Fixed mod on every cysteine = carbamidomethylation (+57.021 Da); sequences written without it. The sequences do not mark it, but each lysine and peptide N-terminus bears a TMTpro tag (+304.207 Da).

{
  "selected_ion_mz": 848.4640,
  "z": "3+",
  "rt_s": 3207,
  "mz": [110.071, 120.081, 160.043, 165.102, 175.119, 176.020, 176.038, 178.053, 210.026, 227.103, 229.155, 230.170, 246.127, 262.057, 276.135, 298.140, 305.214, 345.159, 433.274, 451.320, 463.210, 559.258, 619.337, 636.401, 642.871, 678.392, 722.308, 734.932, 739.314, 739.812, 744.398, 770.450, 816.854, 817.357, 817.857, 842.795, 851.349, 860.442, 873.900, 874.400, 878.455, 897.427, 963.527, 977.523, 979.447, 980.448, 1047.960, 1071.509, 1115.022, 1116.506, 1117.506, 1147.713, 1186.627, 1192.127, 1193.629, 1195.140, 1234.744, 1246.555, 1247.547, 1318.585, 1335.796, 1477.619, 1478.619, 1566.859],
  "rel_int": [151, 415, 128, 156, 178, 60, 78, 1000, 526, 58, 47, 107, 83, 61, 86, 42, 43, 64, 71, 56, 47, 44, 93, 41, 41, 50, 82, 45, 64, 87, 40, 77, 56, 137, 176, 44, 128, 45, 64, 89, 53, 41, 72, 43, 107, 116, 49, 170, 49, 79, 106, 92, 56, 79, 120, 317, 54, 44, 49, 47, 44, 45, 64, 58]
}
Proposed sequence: QADTGTVCATSPKVSVSAR (prob. 0.90)
Molecular formula: C94[13C]14H185N27[15N]4O36S
Matched intensity: 12%
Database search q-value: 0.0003
From protein: Obscurin (Obscn, A2AAJ9)
Protein positions: 3053-3071
Observed mass: 2542.370 Da
Fragment annotation: 175.119 y1 | 305.214 tag ion | 433.274 b1 | 619.337 b3 | 842.795 precursor-NH3 3+ | 860.442 b6-H2O | 878.455 b6 | 977.523 b7 | 1147.713 y8 | 1234.744 y9 | 1335.796 y10 | 1566.859 y12

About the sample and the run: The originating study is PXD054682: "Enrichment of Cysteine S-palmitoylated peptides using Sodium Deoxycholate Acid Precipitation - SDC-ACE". Organisms in this study: Acyrthosiphon pisum and Mus musculus. Sample conditions: material: tissue membrane protein fraction (pooled TMT mix of six tissues); tmt channels: kidney, heart, brain, liver, brown adipose tissue, white adipose tissue (2 replicates each), tissue mixture; extract: SDC-ACE enriched de-palmitoylated peptides; method: TMTpro labelling, high pH RP fractionation, Orbitrap Exploris 480, HCD; fraction: high pH fraction 05. The proteins were cleaved with trypsin. Fragmentation by HCD.